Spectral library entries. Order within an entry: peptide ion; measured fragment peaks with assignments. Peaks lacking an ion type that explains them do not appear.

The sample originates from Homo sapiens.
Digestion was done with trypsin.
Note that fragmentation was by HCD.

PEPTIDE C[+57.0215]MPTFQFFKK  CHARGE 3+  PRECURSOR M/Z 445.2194
101.07 (16) = imm(Q)
120.08 (100) = imm(F)
129.10 (72) = y_1-H2O
130.09 (20) = y_1-NH3
133.04 (18) = a_1
147.11 (34) = y_1
264.08 (29) = a_2
275.21 (14) = y_2
292.08 (17) = b_2
422.28 (10) = y_3
521.79 (16) = y_8++
569.35 (14) = y_4
680.38 (11) = y_5-NH3
844.47 (17) = y_6
945.52 (15) = y_7
Probability correct: 0.99